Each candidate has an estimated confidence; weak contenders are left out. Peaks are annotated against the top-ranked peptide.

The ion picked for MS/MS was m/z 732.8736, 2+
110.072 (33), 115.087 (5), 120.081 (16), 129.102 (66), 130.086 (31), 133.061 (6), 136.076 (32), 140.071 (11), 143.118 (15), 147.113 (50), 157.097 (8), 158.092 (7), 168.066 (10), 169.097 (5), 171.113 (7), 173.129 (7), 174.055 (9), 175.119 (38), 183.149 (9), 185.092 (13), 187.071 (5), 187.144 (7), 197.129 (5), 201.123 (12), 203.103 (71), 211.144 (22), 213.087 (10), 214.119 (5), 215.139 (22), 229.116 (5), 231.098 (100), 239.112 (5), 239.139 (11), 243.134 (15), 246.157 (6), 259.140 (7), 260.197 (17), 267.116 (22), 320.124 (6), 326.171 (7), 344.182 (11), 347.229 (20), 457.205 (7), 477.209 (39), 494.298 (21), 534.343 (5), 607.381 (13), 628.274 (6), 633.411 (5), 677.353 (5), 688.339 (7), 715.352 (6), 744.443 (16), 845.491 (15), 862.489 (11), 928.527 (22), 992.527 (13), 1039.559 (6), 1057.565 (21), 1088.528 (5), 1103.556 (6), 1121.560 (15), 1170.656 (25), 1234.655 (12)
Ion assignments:
110.07 imm. H
120.08 imm. F
129.10 y1-H2O
130.09 y1-NH3
147.11 y1
173.13 SL-CO internal
201.12 SL internal
203.10 a2
213.09 b2-H2O
215.14 EL-CO internal
231.10 b2
243.13 EL internal
260.20 y2
326.17 b3-H2O
344.18 b3
347.23 y3
494.30 y4
607.38 y5
744.44 y6
845.49 y7
928.53 y8-CH4SO
992.53 y8
1057.57 y9-CH4SO
1103.56 y9-H2O
1121.56 y9
1170.66 y10-CH4SO
1234.66 y10
Best candidate: TELEM[+15.9949]THLFSLK, 0.99
Modifications: oxidation on M5 | Molecular formula: C65H105N15O21S | Error: -0.3 ppm | Intensity explained: 64% | Order not shown by the fragments: T1-E2

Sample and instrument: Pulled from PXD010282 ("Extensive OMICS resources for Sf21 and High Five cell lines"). Organisms in this study: Spodoptera frugiperda and Trichoplusia ni. Enzyme: trypsin. Note that fragments of known charge are reported as if singly charged.